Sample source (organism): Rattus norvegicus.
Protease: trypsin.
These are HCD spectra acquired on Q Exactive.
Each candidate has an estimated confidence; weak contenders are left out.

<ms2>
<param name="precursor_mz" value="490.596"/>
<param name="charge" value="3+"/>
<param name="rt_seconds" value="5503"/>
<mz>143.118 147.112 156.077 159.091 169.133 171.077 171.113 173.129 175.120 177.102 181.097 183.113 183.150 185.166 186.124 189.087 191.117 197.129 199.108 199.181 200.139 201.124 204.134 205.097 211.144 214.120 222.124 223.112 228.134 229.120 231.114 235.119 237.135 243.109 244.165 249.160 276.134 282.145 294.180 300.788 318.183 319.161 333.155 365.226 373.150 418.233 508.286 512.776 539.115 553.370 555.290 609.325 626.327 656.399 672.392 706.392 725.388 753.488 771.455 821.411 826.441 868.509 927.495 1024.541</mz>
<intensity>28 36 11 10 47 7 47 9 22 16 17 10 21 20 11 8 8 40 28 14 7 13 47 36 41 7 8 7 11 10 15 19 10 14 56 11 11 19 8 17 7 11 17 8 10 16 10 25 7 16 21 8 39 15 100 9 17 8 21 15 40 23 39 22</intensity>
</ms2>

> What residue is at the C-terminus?
Lysine, K.

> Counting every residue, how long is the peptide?
Peptide length = 15 residues.

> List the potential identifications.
{"GAFGLPTTVAHVDGK": 0.99}

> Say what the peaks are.
147.112 (y1), 186.124 (y2-H2O), 204.134 (y2), 276.134 (b3), 318.183 (FGL internal), 319.161 (y3), 333.155 (b4), 418.233 (y4), 512.776 (y10^2), 555.290 (y5), 626.327 (y6), 725.388 (y7), 826.441 (y8), 927.495 (y9), 1024.541 (y10)

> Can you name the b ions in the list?
b3 and b4.

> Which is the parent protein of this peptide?
Glutathione S-transferase kappa 1 (Gstk1, P24473), residues 179 to 193.

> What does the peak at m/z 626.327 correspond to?
The peak at m/z 626.327 comes from y6, that is, the last 6 residues (AHVDGK), charge 1+.